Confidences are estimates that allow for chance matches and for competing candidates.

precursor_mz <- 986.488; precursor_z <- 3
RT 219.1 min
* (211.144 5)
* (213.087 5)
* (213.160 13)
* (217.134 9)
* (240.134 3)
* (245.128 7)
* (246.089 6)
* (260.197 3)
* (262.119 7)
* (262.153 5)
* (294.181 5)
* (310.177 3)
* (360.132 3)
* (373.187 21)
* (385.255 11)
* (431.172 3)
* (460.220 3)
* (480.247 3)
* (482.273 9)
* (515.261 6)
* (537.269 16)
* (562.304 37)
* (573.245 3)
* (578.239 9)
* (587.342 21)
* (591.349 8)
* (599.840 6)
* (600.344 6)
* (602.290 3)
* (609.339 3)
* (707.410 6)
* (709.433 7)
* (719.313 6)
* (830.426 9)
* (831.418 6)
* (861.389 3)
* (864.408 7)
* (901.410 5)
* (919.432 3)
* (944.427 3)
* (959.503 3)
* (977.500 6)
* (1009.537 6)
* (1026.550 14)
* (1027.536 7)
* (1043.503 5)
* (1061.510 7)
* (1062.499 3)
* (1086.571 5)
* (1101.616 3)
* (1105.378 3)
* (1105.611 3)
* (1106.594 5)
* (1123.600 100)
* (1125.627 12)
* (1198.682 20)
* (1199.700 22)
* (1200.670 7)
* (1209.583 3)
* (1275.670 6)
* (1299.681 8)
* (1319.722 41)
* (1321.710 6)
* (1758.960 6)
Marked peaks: 217.134: int(PF-CO) | 240.134: b3 | 245.128: int(PF) | 246.089: int(NM) | 260.197: y2 | 262.119: int(FN) | 294.181: int(PVP) | 360.132: int(NMN) | 373.187: int(PFQ) | 431.172: int(NMNA) | 460.220: int(PFQS) | 515.261: b5 | 537.269: int(PPVNE) | 562.304: y10++ | 587.342: y5 | 602.290: b6 | 830.426: y7 | 861.389: b8 | 944.427: b9-H2O | 1026.550: y9 | 1043.503: b10-H2O | 1061.510: b10 | 1123.600: y10 | 1319.722: y12
Rank 1: AAPFQSMQTVFNMNAPVPPVNEPETLK
Match probability: 90%
PTMs: none; Formula: C132H205N33O40S2; Bonds covered: 11 of 26; From protein: Caprin-1 (CAPRIN1, Q14444); Protein positions: 510-536; Organism: Homo sapiens; Precursor neutral mass: 2956.442 Da; Residues whose order the peaks leave open: A1-P3, F4-Q5, M7-Q8, T9-V10, F11-A15, P16-V17, P19-V20, N21-E22, P23-T25, L26-K27

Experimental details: Organism: Homo sapiens. The sample: material: cell line; strain: OVCAR3. Spectra were acquired by HCD fragmentation.